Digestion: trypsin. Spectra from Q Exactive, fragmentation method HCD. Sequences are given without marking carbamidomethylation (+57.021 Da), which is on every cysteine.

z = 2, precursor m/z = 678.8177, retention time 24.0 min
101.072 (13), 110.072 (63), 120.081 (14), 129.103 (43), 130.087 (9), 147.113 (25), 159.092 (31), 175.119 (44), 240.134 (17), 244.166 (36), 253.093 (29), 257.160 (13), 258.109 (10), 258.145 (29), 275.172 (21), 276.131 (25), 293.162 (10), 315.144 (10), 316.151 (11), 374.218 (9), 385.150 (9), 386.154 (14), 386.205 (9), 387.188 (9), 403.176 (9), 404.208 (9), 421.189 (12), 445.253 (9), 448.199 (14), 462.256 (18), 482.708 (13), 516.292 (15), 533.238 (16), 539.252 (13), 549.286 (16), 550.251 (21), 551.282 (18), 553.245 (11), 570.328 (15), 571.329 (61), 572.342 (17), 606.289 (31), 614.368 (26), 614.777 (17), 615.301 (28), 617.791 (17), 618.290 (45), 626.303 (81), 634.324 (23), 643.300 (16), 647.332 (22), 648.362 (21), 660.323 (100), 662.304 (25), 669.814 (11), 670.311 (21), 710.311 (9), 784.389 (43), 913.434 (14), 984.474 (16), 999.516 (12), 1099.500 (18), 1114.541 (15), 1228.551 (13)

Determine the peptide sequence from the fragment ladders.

With m/z 678.8177 and charge 2+, the precursor has a neutral mass of 1355.621 Da.

Stepping through the y ions from the C-terminus, beginning from water plus a proton (19.018):
y1 175.119: +156.101 = R
y3 374.218: +199.099 = possibly A + Q (order not shown)
y4 445.253: +71.035 = A
y5 516.292: +71.039 = A
y6 647.332: +131.040 = M
y7 784.389: +137.057 = H
y8 913.434: +129.045 = E
y9 984.474: +71.040 = A
y10 1099.500: +115.026 = D
y11 1228.551: +129.051 = E
Whole peptide (MH+) minus the last y ion: 128.08 = K

b series, reading in from the N-terminus, initial value a proton (1.007):
b2 258.145: +257.138 = possibly E + K, or R + T (order not shown)
b ion 710.311: +452.166 = an unassigned stretch

Partial sequence: KEDAEHMAA<199.099>R.

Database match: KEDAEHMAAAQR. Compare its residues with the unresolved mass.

AQ weighs 199.096, for the gap of 199.099.
The whole peptide comes to 1355.625 Da, against 1355.621 measured.

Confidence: firm, 99%
Matched peaks: 101.072 -> imm. Q | 110.072 -> imm. H | 175.119 -> y1 | 240.134 -> b2-18 | 258.145 -> b2 | 374.218 -> y3 | 445.253 -> y4 | 516.292 -> y5 | 550.251 -> y10^2 | 614.777 -> y11^2 | 647.332 -> y6 | 669.814 -> parent-18^2 | 670.311 -> parent-17^2 | 710.311 -> b6 | 784.389 -> y7 | 913.434 -> y8 | 984.474 -> y9 | 1099.500 -> y10 | 1228.551 -> y11